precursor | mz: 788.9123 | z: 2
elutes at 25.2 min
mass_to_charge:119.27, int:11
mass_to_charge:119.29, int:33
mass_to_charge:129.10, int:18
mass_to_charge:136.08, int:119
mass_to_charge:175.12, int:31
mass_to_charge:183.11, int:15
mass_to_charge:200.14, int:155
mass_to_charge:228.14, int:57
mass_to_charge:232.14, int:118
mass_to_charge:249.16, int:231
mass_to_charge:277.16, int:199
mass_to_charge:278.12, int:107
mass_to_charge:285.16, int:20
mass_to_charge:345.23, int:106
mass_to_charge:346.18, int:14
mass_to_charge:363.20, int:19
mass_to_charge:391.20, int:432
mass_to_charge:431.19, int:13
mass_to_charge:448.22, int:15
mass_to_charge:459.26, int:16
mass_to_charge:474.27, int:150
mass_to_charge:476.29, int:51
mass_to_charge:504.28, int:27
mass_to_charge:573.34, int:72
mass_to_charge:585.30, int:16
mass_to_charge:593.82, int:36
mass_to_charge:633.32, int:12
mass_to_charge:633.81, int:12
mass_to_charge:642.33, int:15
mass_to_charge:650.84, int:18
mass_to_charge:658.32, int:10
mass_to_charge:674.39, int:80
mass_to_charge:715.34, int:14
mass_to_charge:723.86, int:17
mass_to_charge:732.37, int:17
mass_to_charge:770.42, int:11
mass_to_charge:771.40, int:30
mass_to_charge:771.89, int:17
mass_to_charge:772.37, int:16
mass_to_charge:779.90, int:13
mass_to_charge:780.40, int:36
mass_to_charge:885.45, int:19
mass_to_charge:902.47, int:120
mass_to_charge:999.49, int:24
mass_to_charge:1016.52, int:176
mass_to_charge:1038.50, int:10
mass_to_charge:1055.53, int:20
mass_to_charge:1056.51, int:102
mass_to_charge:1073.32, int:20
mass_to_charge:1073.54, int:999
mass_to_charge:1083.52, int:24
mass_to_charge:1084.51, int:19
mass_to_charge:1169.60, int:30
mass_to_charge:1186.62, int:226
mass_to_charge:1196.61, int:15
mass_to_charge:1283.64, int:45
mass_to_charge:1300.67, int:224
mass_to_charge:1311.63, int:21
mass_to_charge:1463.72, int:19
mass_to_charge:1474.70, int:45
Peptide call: IYNIGNNNTVELGR 99%
PTMs: none | Error: +6.0 ppm | Backbone bonds with an ion: 12 of 13 | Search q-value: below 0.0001 | Protein: NAD-dependent epimerase/dehydratase family protein (DVU_3356, Q725R8) | Organism: Nitratidesulfovibrio vulgaris | Measured neutral mass: 1575.810 Da | Residues the ladder does not order: none
Annotated peaks:
175.12 y1
232.14 y2
345.23 y3
474.27 y4
573.34 y5
674.39 y6
902.47 y8
1016.52 y9
1073.54 y10
1186.62 y11
593.82 y11(2+)
1300.67 y12
650.84 y12(2+)
1463.72 y13
732.37 y13(2+)
277.16 b2
391.20 b3
504.28 b4
770.42 y7-H2O
771.40 y7-NH3
885.45 y8-NH3
999.49 y9-NH3
1055.53 y10-H2O
1056.51 y10-NH3
1169.60 y11-NH3
585.30 y11-NH3(2+)
1283.64 y12-NH3
723.86 y13-NH3(2+)
658.32 b6-NH3
249.16 a2
363.20 a3
476.29 a4
779.90 precursor-H2O(2+)
780.40 precursor-NH3(2+)
200.14 int(NI-CO)
228.14 int(NI)
278.12 int(YN)
285.16 int(NIG)
448.22 int(YNIG)
136.08 imm. Y

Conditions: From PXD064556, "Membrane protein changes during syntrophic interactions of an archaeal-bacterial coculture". Species in the dataset: Nitratidesulfovibrio vulgaris str. Hildenborough and Methanococcus maripaludis S2. Conditions of this sample: material: whole cells; medium: CCMA medium, anaerobic, 37 °C; time: stationary phase. Cleavage enzyme: trypsin. Fragmentation by HCD; spectra measured on Orbitrap Exploris 480.